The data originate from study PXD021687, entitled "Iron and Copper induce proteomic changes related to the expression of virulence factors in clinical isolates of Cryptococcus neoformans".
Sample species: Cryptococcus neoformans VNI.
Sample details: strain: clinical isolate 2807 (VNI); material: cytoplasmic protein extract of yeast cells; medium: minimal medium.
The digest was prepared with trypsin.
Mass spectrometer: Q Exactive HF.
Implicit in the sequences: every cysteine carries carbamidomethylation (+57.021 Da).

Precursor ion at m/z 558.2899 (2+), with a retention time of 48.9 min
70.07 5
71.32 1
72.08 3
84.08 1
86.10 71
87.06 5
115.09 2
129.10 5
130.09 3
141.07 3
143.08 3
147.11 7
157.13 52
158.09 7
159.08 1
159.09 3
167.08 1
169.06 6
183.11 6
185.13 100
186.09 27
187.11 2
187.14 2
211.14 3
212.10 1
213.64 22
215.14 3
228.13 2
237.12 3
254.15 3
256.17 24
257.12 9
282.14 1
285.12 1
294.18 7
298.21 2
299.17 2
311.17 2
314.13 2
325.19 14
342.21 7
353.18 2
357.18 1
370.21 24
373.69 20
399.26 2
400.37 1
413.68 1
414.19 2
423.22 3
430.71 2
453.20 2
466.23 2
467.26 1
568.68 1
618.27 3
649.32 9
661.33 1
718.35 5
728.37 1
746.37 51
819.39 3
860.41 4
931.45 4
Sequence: LAANPPEEFK (0.99)
Mods: none
Formula: C51H78N12O16
Theoretical neutral mass: 1114.5659 Da
Precursor mass error: -0.6 ppm
Intensity explained: 81%
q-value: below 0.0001
From protein: GST N-terminal domain-containing protein (CNAG_00139, J9VG04)
Location: 145-154
Observed mass: 1114.565 Da
Residues the ladder does not order: L1-A2, P6-E7
Fragment assignments:
185.13	b2
86.10	L/I immonium
157.13	a2
746.37	y6
186.09	int(AN)
256.17	b3
370.21	b4
373.69	y6^2
649.32	y5
257.12	int(AAN)
158.09	int(AN-CO)
342.21	a4
147.11	y1
294.18	y2
87.06	N immonium
70.07	P immonium
129.10	y1-H2O
860.41	y7
931.45	y8
143.08	int(AA)
423.22	y3
130.09	y1-NH3
430.71	y7^2
353.18	b4-NH3
453.20	int(PPEE)
115.09	int(AA-CO)
466.23	y8^2
467.26	b5
84.08	K-NH3 immonium
212.10	int(NP)